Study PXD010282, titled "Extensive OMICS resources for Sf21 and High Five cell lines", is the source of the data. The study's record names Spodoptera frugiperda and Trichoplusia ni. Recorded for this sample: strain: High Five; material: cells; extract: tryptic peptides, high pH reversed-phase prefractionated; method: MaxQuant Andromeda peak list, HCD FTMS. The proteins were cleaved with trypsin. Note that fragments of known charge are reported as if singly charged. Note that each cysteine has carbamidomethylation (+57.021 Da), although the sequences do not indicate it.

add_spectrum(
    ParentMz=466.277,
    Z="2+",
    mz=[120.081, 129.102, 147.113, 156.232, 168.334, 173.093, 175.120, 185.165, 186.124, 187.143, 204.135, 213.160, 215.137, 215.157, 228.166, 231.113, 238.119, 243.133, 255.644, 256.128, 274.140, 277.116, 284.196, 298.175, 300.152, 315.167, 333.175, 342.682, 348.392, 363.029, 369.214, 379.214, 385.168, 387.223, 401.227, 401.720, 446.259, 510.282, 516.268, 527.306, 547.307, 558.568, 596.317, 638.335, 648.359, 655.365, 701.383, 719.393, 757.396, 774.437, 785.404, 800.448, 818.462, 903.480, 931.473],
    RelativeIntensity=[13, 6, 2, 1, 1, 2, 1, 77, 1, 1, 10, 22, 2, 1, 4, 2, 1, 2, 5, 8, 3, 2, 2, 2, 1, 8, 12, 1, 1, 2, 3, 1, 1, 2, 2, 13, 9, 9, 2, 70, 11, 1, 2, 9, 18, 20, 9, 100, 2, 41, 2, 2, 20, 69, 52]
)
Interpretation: LVATTLEGK (confidence 0.99)
Mods: none
Calculated monoisotopic mass: 930.5386 Da
Intensity explained: 49%
Bonds covered: 8 of 8
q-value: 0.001
Matched peaks: 147.113 y1 +K, 204.135 y2 +G, 333.175 y3 +E, 446.259 y4 +L, 547.307 y5 +T, 648.359 y6 +T, 719.393 y7 +A, 818.462 y8 +V, 213.160 b2 +LV, 284.196 b3 +A, 129.102 y1-H2O, 186.124 y2-H2O, 315.167 y3-H2O, 701.383 y7-H2O, 800.448 y8-H2O, 401.227 y8-NH3 2+, 185.165 a2, 173.093 internal AT, 187.143 internal TL-CO, 215.137 internal TL, 243.133 internal LE, 256.128 internal ATT-H2O, 274.140 internal ATT, 387.223 internal ATTL